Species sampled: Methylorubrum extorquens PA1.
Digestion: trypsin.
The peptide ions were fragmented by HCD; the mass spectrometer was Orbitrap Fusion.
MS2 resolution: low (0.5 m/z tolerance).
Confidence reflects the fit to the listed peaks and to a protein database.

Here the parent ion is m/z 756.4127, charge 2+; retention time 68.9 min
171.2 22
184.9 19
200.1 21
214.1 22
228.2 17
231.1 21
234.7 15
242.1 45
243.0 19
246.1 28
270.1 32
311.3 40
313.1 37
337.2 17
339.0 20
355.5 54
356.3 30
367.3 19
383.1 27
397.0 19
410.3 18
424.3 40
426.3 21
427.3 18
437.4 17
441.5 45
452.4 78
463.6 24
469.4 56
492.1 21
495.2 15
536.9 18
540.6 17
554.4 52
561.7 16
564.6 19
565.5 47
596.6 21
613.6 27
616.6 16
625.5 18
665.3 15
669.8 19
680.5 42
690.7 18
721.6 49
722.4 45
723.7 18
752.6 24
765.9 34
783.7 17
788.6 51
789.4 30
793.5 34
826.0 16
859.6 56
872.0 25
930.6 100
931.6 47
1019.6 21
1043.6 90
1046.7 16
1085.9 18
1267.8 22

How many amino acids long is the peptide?
The peptide has 16 residues.

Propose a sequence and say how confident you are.
GALNIIAAGDDAAIAR
Chance of being right: 99%
Other candidates: n/a

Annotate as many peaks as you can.
246.1 (y2 +AR), 616.6 (y6), 788.6 (y8 +GD), 859.6 (y9 +A), 930.6 (y10 +A), 1043.6 (y11 +I), 242.1 (b3 +GAL), 356.3 (b4 +N), 469.4 (b5 +I), 228.2 (y2-H2O), 452.4 (b5-NH3), 564.6 (b6-H2O), 565.5 (b6-NH3), 214.1 (a3), 554.4 (a6), 625.5 (a7), 789.4 (y8 13C), 931.6 (y10 13C)

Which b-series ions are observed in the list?
b3, b4 and b5.

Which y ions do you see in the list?
y2, y6, y8, y9, y10 and y11.